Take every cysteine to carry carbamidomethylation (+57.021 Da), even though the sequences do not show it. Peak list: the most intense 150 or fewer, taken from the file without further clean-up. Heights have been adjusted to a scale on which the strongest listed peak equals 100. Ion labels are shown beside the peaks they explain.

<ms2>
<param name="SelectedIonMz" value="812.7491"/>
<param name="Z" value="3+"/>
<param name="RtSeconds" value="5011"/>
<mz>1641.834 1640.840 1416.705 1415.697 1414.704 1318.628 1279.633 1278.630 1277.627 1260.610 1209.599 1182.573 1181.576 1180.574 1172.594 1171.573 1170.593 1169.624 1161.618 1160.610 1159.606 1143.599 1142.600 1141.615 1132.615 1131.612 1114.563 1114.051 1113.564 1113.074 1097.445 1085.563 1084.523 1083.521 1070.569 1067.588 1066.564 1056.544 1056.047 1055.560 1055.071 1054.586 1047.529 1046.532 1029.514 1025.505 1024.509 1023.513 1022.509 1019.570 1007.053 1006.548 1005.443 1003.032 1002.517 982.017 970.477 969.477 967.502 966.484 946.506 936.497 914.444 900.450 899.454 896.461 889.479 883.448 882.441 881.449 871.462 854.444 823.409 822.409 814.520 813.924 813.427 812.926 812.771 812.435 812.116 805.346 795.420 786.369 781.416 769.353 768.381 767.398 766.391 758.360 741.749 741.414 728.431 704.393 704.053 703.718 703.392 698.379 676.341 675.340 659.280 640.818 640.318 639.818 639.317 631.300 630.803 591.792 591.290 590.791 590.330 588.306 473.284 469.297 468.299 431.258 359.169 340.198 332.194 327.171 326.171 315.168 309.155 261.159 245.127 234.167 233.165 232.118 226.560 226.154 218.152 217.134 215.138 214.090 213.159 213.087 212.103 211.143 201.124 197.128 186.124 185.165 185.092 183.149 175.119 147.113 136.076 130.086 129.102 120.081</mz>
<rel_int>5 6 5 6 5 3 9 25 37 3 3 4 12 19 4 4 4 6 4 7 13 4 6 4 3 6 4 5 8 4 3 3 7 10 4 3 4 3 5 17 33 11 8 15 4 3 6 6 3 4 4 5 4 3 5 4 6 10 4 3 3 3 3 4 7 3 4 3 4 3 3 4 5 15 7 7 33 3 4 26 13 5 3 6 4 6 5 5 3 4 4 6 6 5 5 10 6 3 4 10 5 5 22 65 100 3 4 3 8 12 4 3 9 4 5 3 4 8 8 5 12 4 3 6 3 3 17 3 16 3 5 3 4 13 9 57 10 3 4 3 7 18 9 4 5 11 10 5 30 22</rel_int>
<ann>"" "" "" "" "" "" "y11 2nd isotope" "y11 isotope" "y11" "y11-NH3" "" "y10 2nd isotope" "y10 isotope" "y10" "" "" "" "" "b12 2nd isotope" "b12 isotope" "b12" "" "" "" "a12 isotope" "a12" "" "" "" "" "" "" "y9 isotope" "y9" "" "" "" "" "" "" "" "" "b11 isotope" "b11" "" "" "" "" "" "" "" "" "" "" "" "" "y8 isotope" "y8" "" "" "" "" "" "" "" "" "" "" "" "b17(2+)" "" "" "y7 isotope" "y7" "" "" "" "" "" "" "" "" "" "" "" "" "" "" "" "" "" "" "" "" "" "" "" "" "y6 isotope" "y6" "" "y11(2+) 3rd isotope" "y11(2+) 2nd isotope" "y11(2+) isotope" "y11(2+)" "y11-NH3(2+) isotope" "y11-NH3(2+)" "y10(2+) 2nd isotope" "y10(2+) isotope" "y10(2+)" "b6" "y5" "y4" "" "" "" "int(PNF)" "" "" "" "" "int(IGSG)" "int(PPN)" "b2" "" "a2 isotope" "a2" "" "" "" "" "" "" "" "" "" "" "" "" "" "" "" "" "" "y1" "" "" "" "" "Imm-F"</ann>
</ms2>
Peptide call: FIGSGKLDGNGIPPNFFSDINAR - 99%
Mods: none
Monoisotopic mass: 2435.2234 Da
Neutral mass: 2435.225 Da
Residues whose order the peaks leave open: F1-I2, G3-K6, L7-G11, I20-A22

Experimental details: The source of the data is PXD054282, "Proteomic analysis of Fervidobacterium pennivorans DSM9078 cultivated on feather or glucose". Taxonomy: Fervidobacterium pennivorans DSM 9078. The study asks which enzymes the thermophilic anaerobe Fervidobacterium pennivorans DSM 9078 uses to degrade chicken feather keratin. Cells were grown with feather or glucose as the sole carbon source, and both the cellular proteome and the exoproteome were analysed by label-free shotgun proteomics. The sample: strain: DSM 9078; genome: CP003260. Proteolytic enzyme: trypsin. Spectra were acquired on Orbitrap Exploris 480.